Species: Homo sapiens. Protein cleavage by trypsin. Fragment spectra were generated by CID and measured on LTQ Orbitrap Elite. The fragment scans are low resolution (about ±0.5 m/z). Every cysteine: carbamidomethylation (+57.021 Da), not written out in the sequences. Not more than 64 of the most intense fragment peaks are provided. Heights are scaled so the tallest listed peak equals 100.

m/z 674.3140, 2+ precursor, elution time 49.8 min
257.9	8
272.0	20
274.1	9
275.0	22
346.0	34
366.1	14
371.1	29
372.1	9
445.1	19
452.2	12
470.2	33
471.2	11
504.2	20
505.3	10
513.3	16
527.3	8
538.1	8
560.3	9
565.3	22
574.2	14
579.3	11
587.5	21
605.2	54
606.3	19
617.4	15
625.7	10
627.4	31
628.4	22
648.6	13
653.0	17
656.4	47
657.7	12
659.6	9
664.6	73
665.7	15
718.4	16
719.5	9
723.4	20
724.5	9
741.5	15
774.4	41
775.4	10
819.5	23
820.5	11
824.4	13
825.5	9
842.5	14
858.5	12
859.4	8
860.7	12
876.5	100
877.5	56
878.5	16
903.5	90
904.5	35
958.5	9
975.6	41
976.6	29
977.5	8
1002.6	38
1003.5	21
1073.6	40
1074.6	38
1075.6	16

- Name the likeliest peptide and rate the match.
  NCAVEFNFGQR[Label:13C(6)], probability 0.99

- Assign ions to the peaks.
  y3 (366.1), y4 (513.3), y5 (627.4), y6 (774.4), y7 (903.5), y7^2+ (452.2), y8 (1002.6), y9 (1073.6), y10^2+ (617.4), b2 (275.0), b3 (346.0), b4 (445.1), b5 (574.2), y6 iso1 (775.4), y7 iso1 (904.5), y8 iso1 (1003.5)

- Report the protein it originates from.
  Heterogeneous nuclear ribonucleoprotein U-like protein 1 (HNRNPUL1, Q9BUJ2), residues 376 to 386.